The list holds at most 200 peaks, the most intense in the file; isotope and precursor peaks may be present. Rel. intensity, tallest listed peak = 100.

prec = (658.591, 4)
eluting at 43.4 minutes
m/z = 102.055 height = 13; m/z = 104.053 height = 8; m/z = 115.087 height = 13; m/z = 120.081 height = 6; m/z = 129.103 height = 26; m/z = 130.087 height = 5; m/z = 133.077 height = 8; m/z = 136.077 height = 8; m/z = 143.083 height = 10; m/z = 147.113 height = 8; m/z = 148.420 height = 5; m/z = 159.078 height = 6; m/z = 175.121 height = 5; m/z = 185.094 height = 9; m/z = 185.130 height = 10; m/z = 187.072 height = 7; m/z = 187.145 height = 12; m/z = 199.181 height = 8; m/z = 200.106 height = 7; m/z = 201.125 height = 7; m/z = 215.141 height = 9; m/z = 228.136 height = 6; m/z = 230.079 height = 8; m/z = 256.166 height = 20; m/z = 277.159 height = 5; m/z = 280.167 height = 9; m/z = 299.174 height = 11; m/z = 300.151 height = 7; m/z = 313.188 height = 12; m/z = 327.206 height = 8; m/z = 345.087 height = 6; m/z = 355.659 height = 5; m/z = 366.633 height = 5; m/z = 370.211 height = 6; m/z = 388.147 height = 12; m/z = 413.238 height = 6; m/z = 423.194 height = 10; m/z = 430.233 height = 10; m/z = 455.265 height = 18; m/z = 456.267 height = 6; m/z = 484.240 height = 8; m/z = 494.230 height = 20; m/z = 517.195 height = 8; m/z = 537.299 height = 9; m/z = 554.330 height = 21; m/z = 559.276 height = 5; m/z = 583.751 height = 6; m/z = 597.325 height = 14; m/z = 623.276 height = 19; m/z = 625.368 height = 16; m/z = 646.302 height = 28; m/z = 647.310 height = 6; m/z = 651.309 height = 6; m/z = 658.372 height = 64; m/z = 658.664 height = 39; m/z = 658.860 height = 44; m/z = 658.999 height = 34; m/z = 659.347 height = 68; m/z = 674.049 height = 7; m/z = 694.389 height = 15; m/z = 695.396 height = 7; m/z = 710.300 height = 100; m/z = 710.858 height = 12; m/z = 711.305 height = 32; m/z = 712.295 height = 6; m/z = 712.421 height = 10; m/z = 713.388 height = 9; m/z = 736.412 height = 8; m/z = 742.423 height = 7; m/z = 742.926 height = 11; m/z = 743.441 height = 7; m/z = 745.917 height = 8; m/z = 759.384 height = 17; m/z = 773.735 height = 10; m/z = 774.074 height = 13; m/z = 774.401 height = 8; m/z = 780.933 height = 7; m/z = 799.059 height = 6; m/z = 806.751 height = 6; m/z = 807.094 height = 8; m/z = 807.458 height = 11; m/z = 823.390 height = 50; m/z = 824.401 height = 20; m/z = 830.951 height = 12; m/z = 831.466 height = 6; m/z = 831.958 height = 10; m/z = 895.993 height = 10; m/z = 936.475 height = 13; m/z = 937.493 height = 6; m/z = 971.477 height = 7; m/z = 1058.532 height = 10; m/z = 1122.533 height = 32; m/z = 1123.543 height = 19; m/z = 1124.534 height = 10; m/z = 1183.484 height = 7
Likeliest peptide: AAIAQVASISANDPSIGELISEAM[+15.9949]EK
Estimated probability: 99%
Formula: C111H187N29O42S
Calculated mass: 2630.3109 Da
Cleavages seen: 14 of 25
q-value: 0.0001
Order not fixed by the main ion series: S8-I16, G17-E18, M24-E25
Identified fragments: 102.06 E immonium | 104.05 M immonium | 115.09 a2 | 129.10 y1-H2O | 130.09 y1-NH3 | 143.08 b2 | 147.11 y1 | 159.08 int(AS) | 185.09 int(PS) | 185.13 int(AI) | 187.07 int(GE) | 201.13 int(SI) | 228.14 int(QV) | 230.08 int(ND) | 256.17 b3 | 299.17 int(AQV) | 313.19 int(IAQ) | 327.21 b4 | 355.66 y6^2 | 370.21 int(AQVA) | 388.15 int(SAND) | 413.24 int(IGEL) | 423.19 y3 | 430.23 y4-CH4SO | 455.27 b5 | 456.27 b5 13C | 484.24 int(PSIGE) | 494.23 y4 | 537.30 b6-NH3 | 554.33 b6 | 559.28 y5-CH4SO | 597.33 int(PSIGEL) | 623.28 y5 | 625.37 b7 | 694.39 b8-H2O | 695.40 b8-H2O 13C | 710.30 y6 | 711.31 y6 13C | 807.46 b9-H2O | 823.39 y7 | 936.48 y8 | 1122.53 y10 | 1123.54 y10 13C

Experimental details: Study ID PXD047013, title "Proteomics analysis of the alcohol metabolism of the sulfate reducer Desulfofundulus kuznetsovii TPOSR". Sample organism: Desulfofundulus sp. TPOSR. Conditions of this sample: strain: TPOSR (DSM 110707); genome: GCF_011393055.1; material: cells; treatment: lactate (20 mM) as electron donor; time: mid-exponential phase. The protease used was trypsin. Data were collected with HCD fragmentation on Orbitrap Exploris 480.